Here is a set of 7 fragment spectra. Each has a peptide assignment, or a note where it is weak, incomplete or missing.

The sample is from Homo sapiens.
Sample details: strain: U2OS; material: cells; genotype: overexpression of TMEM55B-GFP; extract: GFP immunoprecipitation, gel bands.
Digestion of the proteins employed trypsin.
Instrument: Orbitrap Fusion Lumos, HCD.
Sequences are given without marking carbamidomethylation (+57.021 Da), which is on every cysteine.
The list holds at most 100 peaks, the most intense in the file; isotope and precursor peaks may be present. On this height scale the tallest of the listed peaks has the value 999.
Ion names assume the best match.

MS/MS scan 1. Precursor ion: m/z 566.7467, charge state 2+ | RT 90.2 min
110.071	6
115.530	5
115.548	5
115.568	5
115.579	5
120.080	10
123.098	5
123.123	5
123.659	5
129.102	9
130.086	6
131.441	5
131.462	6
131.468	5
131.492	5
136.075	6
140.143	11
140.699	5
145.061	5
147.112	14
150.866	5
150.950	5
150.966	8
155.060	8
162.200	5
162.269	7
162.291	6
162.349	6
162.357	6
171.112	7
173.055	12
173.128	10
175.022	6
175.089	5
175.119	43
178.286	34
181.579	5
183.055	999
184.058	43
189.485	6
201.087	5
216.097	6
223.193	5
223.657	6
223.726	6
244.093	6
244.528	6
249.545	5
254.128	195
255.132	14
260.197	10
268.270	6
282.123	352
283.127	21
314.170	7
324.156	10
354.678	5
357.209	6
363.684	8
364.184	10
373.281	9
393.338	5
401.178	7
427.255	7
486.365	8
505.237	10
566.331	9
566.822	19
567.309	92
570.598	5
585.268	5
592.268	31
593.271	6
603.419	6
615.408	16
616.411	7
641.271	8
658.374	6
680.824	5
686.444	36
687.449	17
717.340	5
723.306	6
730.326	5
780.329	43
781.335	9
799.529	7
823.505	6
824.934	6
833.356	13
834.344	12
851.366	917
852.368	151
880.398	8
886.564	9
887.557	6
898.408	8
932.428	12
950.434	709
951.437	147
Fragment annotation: -
Assignment: unassigned

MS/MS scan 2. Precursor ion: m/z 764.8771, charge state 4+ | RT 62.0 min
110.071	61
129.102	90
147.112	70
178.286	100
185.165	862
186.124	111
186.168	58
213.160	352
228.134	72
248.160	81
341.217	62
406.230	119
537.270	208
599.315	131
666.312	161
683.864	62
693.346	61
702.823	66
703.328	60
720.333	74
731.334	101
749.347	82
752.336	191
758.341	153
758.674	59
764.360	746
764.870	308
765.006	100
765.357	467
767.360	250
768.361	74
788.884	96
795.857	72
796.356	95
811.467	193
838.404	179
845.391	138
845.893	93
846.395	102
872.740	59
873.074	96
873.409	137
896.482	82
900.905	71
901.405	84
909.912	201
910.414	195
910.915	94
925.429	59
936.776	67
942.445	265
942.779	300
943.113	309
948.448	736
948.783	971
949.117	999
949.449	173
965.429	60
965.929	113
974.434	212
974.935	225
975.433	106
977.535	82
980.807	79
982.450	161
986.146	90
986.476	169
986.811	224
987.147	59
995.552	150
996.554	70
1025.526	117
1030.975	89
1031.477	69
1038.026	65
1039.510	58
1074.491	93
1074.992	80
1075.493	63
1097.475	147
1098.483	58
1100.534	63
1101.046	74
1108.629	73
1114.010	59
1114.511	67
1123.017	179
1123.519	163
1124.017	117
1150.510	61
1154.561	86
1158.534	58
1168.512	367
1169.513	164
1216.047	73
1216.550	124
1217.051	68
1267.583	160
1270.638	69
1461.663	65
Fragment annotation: -
Assignment: none found

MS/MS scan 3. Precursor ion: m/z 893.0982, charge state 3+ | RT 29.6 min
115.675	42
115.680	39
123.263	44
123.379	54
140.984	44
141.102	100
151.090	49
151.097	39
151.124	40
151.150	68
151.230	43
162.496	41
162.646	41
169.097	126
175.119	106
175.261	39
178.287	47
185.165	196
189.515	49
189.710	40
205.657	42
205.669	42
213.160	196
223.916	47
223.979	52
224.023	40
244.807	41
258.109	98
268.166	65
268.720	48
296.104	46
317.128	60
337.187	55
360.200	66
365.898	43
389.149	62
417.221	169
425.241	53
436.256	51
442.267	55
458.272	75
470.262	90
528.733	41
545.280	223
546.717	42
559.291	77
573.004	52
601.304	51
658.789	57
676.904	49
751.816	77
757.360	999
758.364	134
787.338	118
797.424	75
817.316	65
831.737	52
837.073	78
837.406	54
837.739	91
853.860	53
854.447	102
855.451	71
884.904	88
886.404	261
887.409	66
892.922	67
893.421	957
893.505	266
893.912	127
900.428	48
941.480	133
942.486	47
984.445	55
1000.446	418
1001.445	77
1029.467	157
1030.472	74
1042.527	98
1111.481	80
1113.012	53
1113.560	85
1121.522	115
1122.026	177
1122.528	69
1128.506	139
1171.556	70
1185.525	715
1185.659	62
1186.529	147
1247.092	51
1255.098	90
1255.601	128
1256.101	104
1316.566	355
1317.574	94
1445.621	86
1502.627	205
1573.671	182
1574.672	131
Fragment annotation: -
Assignment: no peptide assigned

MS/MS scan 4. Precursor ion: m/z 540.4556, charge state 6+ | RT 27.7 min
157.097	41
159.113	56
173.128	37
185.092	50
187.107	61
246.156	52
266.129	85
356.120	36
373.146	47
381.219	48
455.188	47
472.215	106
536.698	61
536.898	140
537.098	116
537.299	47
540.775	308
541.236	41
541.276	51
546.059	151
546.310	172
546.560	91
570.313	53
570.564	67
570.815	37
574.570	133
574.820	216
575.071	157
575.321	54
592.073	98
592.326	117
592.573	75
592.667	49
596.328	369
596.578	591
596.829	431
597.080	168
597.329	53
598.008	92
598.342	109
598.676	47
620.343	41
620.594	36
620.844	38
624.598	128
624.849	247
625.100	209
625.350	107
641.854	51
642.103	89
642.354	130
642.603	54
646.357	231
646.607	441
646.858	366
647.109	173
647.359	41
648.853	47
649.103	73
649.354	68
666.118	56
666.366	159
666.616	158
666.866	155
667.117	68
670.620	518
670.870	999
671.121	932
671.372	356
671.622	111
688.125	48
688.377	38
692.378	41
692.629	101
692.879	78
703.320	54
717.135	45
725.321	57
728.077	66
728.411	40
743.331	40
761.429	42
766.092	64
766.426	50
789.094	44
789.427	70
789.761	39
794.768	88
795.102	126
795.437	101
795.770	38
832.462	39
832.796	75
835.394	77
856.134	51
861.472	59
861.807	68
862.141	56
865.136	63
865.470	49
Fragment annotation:
- y7, 761.429
- y7^2, 381.219
- y16^3, 598.008
- y22^3, 794.768
- y23^3, 832.462
- y24^3, 861.472
- b2, 187.107
- b5, 472.215
- b8, 743.331
- b5-NH3, 455.188
- b8-H2O, 725.321
- a2, 159.113
- y16^3 13C, 598.342
- y16^3 13C2, 598.676
- y22^3 13C, 795.102
- y22^3 13C2, 795.437
- y22^3 13C3, 795.770
- y23^3 13C, 832.796
- y24^3 13C, 861.807
- y24^3 13C2, 862.141
Assignment: VSGNNSPSLSNGGFKPSRPPRPSRPPPPTPR
Certainty: 90%

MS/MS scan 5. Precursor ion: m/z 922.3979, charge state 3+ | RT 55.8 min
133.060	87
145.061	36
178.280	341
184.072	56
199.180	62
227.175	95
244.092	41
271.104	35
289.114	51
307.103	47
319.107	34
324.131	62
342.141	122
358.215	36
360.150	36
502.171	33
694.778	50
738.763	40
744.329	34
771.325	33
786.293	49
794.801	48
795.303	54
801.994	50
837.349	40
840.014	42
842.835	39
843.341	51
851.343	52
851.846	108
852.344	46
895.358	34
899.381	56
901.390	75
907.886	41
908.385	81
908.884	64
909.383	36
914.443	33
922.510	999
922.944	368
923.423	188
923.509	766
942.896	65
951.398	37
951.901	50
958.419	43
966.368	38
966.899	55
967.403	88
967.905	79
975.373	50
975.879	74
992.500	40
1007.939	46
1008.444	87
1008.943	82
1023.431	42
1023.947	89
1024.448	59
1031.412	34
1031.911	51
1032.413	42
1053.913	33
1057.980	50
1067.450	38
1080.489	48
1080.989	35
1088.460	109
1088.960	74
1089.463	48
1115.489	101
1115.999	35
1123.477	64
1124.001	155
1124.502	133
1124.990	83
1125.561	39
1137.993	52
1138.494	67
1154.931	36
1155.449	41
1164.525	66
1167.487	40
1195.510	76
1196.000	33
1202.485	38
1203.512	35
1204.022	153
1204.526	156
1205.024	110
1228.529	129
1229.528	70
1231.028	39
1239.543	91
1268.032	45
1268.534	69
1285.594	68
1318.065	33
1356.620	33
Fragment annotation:
- y1, 133.060
- y16^2, 966.899
- y20^2, 1203.512
- b2, 145.061
- b4, 289.114
- b5, 360.150
- b3-H2O, 184.072
- b4-H2O, 271.104
- b5-H2O, 342.141
- b6-H2O, 502.171
- y16^2 13C, 967.403
- y16^2 13C2, 967.905
Assignment: GSGSACSLLCCCGRDPSEEHSLLVN
Certainty: 90%

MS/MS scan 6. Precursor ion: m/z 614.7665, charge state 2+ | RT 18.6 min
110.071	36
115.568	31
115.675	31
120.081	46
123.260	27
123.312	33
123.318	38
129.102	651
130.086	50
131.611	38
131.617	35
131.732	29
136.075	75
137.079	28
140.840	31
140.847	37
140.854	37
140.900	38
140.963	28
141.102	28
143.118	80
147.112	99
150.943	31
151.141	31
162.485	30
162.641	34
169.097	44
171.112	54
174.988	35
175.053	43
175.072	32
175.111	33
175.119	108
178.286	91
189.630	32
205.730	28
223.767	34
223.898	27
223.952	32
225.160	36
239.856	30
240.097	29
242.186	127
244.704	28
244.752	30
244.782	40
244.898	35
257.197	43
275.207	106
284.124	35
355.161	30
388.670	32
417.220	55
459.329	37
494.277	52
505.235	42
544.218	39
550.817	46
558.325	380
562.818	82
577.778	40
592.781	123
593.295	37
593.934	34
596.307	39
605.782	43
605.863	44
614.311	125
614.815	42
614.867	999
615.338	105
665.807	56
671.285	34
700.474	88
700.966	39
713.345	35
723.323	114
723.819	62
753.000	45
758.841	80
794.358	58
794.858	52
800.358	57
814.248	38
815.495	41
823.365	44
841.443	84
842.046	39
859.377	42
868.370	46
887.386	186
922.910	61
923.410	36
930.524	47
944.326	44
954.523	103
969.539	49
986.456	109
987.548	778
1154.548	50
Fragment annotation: -
Assignment: unknown

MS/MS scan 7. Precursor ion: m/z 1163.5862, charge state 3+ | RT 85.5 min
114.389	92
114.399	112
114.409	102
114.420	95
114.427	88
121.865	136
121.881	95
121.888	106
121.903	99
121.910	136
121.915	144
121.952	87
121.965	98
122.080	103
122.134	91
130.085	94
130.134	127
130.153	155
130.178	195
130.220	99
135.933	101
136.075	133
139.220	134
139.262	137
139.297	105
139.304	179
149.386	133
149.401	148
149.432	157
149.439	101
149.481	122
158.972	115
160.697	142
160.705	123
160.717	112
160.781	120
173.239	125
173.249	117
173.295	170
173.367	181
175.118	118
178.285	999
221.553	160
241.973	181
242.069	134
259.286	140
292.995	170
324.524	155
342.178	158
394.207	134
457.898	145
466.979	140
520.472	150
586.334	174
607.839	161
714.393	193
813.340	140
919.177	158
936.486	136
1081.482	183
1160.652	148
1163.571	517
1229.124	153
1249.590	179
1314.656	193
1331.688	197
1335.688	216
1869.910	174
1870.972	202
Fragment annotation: -
Assignment: none found